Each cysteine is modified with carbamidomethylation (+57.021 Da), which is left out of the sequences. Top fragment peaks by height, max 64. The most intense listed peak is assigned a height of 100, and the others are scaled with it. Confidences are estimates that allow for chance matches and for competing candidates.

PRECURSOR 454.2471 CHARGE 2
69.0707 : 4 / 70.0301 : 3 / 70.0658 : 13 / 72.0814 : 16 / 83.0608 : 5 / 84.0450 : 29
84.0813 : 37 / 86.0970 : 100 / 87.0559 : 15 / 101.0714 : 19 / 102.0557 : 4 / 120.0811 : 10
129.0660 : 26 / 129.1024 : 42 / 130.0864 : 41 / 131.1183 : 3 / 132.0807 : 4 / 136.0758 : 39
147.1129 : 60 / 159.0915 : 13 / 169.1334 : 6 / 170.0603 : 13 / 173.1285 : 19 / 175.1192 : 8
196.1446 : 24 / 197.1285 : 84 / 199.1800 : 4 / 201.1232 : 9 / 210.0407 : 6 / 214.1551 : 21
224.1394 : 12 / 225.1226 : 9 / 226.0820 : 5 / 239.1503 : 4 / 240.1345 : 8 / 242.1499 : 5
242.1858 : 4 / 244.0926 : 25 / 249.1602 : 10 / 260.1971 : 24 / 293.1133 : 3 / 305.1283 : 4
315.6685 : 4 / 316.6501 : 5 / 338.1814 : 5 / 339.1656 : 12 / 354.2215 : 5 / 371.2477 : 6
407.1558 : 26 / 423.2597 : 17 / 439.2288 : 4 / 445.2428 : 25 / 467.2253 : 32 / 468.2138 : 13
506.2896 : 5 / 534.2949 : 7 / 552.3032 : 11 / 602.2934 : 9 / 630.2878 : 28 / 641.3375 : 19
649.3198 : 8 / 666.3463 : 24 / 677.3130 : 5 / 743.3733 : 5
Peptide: QINEYIK - confident, 99%
Modified residues: none
Calculated mass: 906.4811 Da
Error: -1.6 ppm
Observed mass: 906.480 Da
Order not shown by the fragments: Q1-I2
Labelled peaks:
84.05: Imm-E-H2O
84.08: Imm-K-NH3
86.10: Imm-L/I
87.06: Imm-N
101.07: a1
102.06: Imm-E
129.10: y1-H2O
130.09: y1-NH3
136.08: Imm-Y
147.11: y1
214.16: a2
224.14: b2-H2O
225.12: b2-NH3
226.08: int(NE-H2O)
242.15: b2
242.19: y2-H2O
244.09: int(NE)
260.20: y2
293.11: int(EY)
338.18: b3-H2O
339.17: b3-NH3
407.16: int(NEY)
423.26: y3
445.24: prec-H2O++
467.23: b4-H2O
468.21: b4-NH3
534.29: y4-H2O
552.30: y4
630.29: b5-H2O
649.32: y5-NH3
666.35: y5
743.37: b6-H2O

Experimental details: Sample source (organism): Ursus arctos arctos. Plasma proteomics of wild subadult Scandinavian brown bears sampled during hibernation (winter) and in the active state (summer). Paired winter and summer samples from the same bears allow identification of proteins linked to hibernation physiology. Recorded for this sample: material: blood plasma (EDTA); extract: 50K MWCO filter permeate. Digestion: trypsin. Acquired on Q Exactive HF with HCD.